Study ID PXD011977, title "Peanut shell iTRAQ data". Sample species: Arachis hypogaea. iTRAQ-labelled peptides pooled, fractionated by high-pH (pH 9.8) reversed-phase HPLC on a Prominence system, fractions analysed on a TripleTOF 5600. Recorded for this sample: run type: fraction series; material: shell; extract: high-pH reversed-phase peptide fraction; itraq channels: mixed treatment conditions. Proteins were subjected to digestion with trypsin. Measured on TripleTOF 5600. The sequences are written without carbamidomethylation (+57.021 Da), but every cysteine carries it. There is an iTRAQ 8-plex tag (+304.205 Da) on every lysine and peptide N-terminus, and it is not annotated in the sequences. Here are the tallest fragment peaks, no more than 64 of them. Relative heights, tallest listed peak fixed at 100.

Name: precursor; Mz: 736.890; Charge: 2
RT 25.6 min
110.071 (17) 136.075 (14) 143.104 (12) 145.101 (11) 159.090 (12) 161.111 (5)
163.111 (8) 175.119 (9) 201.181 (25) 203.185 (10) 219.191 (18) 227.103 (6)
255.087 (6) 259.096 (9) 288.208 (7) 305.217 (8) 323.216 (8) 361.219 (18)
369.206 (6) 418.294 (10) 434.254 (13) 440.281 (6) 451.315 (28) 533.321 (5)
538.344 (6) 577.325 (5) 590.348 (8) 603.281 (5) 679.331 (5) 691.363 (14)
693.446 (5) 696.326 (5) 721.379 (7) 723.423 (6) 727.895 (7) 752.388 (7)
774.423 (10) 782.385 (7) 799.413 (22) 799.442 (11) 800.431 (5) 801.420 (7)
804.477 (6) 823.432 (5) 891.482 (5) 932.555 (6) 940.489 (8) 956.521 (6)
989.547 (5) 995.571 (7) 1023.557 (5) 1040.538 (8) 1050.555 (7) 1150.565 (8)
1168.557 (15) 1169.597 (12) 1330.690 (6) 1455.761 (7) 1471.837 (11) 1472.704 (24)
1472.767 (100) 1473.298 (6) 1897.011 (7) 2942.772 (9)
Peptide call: EVGMYLDVSR, fairly confident
Modified residues: only the fixed ones | Formula: C57[13C]7H105N16[15N]O20S | Matched intensity: 27%
Explained peaks:
136.08 Imm-Y
175.12 y1
361.22 y3
434.25 b1
533.32 b2
590.35 b3
721.38 b4
752.39 y6
1472.77 p